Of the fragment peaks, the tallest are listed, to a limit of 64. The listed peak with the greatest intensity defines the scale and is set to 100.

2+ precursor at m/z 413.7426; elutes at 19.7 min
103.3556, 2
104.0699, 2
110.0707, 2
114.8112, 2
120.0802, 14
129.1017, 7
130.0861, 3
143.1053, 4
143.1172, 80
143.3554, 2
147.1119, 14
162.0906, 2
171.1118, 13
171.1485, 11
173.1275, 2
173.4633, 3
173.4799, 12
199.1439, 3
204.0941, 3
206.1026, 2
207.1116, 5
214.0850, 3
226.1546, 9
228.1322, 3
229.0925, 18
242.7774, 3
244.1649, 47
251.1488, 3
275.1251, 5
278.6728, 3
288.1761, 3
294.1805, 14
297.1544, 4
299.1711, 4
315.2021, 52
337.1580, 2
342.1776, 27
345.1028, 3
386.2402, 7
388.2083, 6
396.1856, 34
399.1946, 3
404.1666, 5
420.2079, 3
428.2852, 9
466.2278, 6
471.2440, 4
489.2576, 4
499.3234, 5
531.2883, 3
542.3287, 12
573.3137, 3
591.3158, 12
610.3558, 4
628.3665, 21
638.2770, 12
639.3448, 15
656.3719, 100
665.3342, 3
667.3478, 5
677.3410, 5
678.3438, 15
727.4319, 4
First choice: GINNIAPK
Probability correct: 0.99
Monoisotopic mass: 825.4709 Da
Mass error: -0.2 ppm
Share of listed intensity explained: 60%
Measured neutral mass: 825.471 Da
Order not shown by the fragments: G1-I2
Explained peaks:
* 129.1017 = y1-H2O+
* 130.0861 = y1-NH3+
* 143.1172 = a2+
* 147.1119 = y1+
* 171.1118 = b2+
* 226.1546 = y2-H2O+
* 228.1322 = internal-IN
* 229.0925 = internal-NN
* 244.1649 = y2+
* 299.1711 = internal-NIA
* 315.2021 = y3+
* 342.1776 = internal-INN
* 399.1946 = b4+
* 428.2852 = y4+
* 542.3287 = y5+
* 639.3448 = y6-NH3+
* 656.3719 = y6+

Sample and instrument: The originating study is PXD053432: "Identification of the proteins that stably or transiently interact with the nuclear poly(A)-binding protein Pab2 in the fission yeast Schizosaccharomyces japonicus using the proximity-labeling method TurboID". The specimen is from Schizosaccharomyces japonicus. Experimental condition: material: vegetative cells; genotype: parental strain (untagged); treatment: no bait (parental control); extract: streptavidin enrichment of biotinylated proteins. Cleaved with trypsin. Instrument: Orbitrap Fusion; fragmentation: HCD.